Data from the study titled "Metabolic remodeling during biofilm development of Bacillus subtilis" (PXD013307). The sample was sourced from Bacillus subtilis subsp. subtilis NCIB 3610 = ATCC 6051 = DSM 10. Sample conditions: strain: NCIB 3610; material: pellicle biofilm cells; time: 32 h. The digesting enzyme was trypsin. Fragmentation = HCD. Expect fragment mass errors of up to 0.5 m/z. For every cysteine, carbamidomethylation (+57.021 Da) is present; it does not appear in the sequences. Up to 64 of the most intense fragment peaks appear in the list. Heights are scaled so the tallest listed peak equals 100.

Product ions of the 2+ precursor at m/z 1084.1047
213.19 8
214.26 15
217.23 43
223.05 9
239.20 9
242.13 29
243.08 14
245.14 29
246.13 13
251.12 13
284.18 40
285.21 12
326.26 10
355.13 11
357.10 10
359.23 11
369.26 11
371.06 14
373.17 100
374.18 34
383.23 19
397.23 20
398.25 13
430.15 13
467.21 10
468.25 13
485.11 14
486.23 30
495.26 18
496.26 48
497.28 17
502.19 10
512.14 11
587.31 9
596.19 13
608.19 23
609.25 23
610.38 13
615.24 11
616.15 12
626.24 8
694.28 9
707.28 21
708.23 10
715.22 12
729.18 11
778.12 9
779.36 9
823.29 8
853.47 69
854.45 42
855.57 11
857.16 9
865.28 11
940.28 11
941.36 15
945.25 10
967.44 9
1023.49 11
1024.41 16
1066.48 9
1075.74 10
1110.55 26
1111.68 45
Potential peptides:
1) MIQIENQTVSGIPFLHIVK	99%
PTMs: none
Calculated mass: 2166.1871 Da
Matched intensity: 46%
Cleavages seen: 11 of 18
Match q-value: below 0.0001
Organism: Bacillus subtilis
Neutral mass: 2166.195 Da
Identified fragments:
373.17,b3
853.47,y7
496.26,y4
217.23,a2
854.45,y7 isotope
374.18,b3 isotope
486.23,b4
245.14,b2
1110.55,y10
497.28,y4 isotope
941.36,b8-NH3
246.13,y2
468.25,b4-H2O
729.18,b6
359.23,y3
615.24,b5
1023.49,y9
355.13,b3-H2O
587.31,a5